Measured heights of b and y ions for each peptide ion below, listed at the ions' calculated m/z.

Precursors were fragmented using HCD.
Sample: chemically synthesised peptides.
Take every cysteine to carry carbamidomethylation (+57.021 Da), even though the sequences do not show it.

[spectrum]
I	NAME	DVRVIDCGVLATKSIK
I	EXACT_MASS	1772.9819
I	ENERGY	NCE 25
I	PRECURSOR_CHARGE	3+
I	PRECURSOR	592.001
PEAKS
{147.113, 0.285} <y_1>
{215.103, 0.069} <b_2>
{260.197, 0.070} <y_2>
{324.208, 0.085} <y_6++>
{347.229, 0.099} <y_3>
{371.204, 0.087} <b_3>
{380.750, 0.545} <y_7++>
{430.284, 0.068} <y_8++>
{458.221, 0.209} <b_8++>
{458.795, 0.088} <y_9++>
{470.272, 0.043} <b_4>
{475.324, 0.062} <y_4>
{507.755, 0.246} <b_9++>
{538.810, 0.400} <y_10++>
{564.298, 0.176} <b_10++>
{576.372, 0.323} <y_5>
{583.356, 0.193} <b_5>
{599.816, 0.059} <b_11++>
{647.409, 0.760} <y_6>
{650.340, 0.083} <b_12++>
{698.383, 0.277} <b_6>
{757.903, 0.097} <b_14++>
{760.493, 1.000} <y_7>
{814.445, 0.092} <b_15++>
{858.414, 0.061} <b_7>
{859.561, 0.064} <y_8>
{915.435, 0.698} <b_8>
{1014.504, 0.514} <b_9>

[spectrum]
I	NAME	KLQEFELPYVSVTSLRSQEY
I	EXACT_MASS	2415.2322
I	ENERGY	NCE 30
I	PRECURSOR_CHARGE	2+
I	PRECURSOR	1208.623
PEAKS
{182.081, 0.033} <y_1>
{242.186, 0.054} <b_2>
{370.245, 0.126} <b_3>
{499.287, 0.145} <b_4>
{646.356, 0.186} <b_5>
{682.315, 0.098} <y_5>
{775.398, 0.349} <b_6>
{795.400, 0.049} <y_6>
{882.432, 0.120} <y_7>
{888.483, 1.000} <b_7>
{946.020, 0.043} <b_16++>
{983.479, 0.182} <y_8>
{985.535, 0.030} <b_8>
{989.536, 0.031} <b_17++>
{1053.565, 0.056} <b_18++>
{1082.548, 0.075} <y_9>
{1088.034, 0.034} <y_18++>
{1118.086, 0.156} <b_19++>
{1148.599, 0.062} <b_9>
{1169.580, 0.352} <y_10>
{1247.667, 0.131} <b_10>
{1268.648, 0.123} <y_11>
{1528.764, 0.201} <y_13>

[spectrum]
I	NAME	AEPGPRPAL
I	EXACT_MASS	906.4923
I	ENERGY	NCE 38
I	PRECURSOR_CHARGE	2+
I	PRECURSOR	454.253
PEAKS
{132.102, 0.055} <y_1>
{201.087, 0.141} <b_2>
{277.176, 0.055} <y_5++>
{300.192, 0.088} <y_3>
{354.214, 0.296} <y_7++>
{456.293, 0.027} <y_4>
{553.346, 0.443} <y_5>
{610.367, 1.000} <y_6>
{707.420, 0.837} <y_7>

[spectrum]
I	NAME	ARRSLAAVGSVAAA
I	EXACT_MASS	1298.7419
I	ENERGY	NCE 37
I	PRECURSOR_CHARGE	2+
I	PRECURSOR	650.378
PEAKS
{161.092, 0.285} <y_2>
{232.129, 0.088} <y_3>
{363.722, 0.064} <b_7++>
{413.256, 0.079} <b_8++>
{441.767, 0.196} <b_9++>
{471.279, 0.529} <b_4>
{485.283, 1.000} <b_10++>
{534.817, 0.839} <b_11++>
{570.336, 0.791} <b_12++>
{605.854, 0.290} <b_13++>
{614.860, 0.664} <y_13++>
{969.559, 0.051} <b_10>
{1068.627, 0.074} <b_11>

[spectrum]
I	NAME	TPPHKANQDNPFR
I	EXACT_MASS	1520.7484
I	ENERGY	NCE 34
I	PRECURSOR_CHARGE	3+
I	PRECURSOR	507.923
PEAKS
{175.119, 0.269} <y_1>
{199.108, 0.234} <b_2>
{419.240, 0.195} <y_3>
{533.283, 0.290} <y_4>
{545.275, 0.174} <y_9++>
{613.805, 0.409} <y_10++>
{648.310, 0.087} <y_5>
{662.331, 1.000} <y_11++>
{710.858, 0.076} <y_12++>
{890.411, 0.092} <y_7>
{961.449, 0.215} <y_8>
{1089.544, 0.179} <y_9>

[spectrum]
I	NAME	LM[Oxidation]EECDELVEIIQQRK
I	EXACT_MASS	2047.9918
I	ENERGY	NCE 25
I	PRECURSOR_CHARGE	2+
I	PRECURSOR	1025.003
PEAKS
{147.113, 0.024} <y_1>
{261.127, 0.303} <b_2>
{303.214, 0.178} <y_2>
{390.169, 0.170} <b_3>
{431.272, 0.271} <y_3>
{519.212, 0.235} <b_4>
{559.331, 0.783} <y_4>
{628.372, 0.038} <y_10++>
{672.415, 0.793} <y_5>
{679.243, 0.068} <b_5>
{765.901, 0.108} <y_12++>
{785.499, 0.517} <y_6>
{794.270, 0.302} <b_6>
{830.422, 0.171} <y_13++>
{894.943, 0.353} <y_14++>
{914.542, 1.000} <y_7>
{923.312, 0.181} <b_7>
{951.950, 0.088} <b_15++>
{968.461, 0.201} <y_15++>
{1013.610, 0.598} <y_8>
{1036.396, 0.330} <b_8>
{1126.694, 0.349} <y_9>
{1135.465, 0.291} <b_9>
{1255.737, 0.367} <y_10>
{1264.507, 0.236} <b_10>
{1370.764, 0.204} <y_11>
{1377.591, 0.177} <b_11>
{1490.675, 0.107} <b_12>
{1530.794, 0.284} <y_12>
{1659.837, 0.103} <y_13>
{1788.880, 0.138} <y_14>